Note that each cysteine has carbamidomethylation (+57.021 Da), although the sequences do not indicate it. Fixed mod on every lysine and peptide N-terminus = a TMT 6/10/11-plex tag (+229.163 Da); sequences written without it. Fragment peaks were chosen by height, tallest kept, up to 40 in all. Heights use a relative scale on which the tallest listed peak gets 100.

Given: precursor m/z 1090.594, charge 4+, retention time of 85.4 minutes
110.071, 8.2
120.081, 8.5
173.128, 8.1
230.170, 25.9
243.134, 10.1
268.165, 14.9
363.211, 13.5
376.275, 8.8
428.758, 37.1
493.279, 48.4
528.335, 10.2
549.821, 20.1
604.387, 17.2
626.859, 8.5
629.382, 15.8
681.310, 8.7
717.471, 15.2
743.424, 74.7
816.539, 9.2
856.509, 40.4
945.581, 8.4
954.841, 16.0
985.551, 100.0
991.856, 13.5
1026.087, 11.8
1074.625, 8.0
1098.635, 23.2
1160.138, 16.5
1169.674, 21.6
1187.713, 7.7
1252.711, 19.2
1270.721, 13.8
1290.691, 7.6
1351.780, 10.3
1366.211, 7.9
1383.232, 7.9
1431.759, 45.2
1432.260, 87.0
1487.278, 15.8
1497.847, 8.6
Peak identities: b7 985.551 | y20++ M+1 1432.260 | b5 743.424 | y20++ 1431.759 | b6 856.509 | intact tag 230.170 | b8 1098.635 | b9 1169.674 | b10-H2O 1252.711 | y3 604.387 | y15++ 1160.138 | y20+++ 954.841 | b4 629.382 | y21-NH3++ 1487.278 | y4 717.471 | b10 1270.721 | y13++ 1026.087 | b11-H2O 1351.780 | b3 528.335 | int(IE) 243.134 | y5 816.539 | int(PGQNFH) 681.310 | b12 1497.847 | immonium F 120.081 | y6 945.581 | immonium H 110.071 | y7 1074.625 | y19++ 1383.232 | y8 1187.713 | y17++ 1290.691
Matches:
- LNATNIELATVQPGQNFHMFTKEELEEVIKDI (confidence 0.99)
Modifications: only the fixed ones
Formula: C187[13C]12H319N44[15N]3O59S
Theoretical neutral mass: 4358.3441 Da
Share of listed intensity explained: 79%
Protein match: Proteasome subunit alpha type-5 (Psma5, Q9Z2U1)
Residues: 210-241

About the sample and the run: The biological source of the sample is Mus musculus. Conditions of this sample: strain: C57BL/6N; sex: male and female mixed in TMT set. Proteins were subjected to digestion with trypsin. Fragment spectra were generated by HCD and measured on Orbitrap Exploris 240.